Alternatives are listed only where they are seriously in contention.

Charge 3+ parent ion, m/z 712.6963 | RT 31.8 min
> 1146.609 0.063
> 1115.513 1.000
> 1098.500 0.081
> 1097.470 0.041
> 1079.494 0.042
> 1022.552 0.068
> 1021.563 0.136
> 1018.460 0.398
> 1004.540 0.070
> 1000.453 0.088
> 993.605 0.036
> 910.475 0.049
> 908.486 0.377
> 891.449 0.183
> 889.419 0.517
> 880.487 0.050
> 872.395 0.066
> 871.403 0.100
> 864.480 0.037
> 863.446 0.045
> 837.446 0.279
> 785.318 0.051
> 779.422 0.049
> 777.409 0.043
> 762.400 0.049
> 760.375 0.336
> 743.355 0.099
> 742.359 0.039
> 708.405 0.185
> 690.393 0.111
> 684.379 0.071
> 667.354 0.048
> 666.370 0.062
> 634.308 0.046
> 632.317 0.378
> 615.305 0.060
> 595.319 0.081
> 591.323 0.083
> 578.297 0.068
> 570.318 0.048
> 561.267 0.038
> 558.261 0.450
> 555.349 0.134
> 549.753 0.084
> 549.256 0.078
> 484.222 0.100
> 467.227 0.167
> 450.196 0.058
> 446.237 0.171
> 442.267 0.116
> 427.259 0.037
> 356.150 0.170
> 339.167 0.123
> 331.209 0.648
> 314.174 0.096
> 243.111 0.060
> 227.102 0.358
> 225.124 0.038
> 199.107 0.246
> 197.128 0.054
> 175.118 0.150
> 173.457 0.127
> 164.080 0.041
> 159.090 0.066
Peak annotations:
175.12	y1
331.21	y3
446.24	y4
632.32	y5
760.38	y6
889.42	y7
1018.46	y8
1115.51	y9
558.26	y9^2+
225.12	b2
339.17	b3
467.23	b4
595.32	b5
708.41	b6
837.45	b7
908.49	b8
1021.56	b9
742.36	y6-H2O
743.36	y6-NH3
871.40	y7-H2O
872.40	y7-NH3
1000.45	y8-H2O
549.26	y9-H2O^2+
549.75	y9-NH3^2+
450.20	b4-NH3
578.30	b5-NH3
690.39	b6-H2O
1004.54	b9-NH3
197.13	a2
880.49	a8
199.11	int(PE-CO)
227.10	int(PE)
243.11	int(NQ)
314.17	int(LEA)
427.26	int(LEAL)
442.27	int(KLEA)
159.09	Imm-W
Top candidate: (pyro)-QLNQKLEALPEEQWDGVR
Match confidence: 99%
Lower-ranked matches: none close
Formula: C94H146N26O31; Calculated monoisotopic mass: 2135.0647 Da; Precursor mass error: +1.1 ppm; Matched intensity: 80%; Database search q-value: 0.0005; Order not fixed by the main ion series: Q1-L2, G16-V17

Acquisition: organism=Fusobacterium nucleatum subsp. nucleatum ATCC 23726. Conditions of this sample: strain: ATCC 23726. Digested with trypsin. Instrument used: Orbitrap Fusion. Fragmentation used: HCD.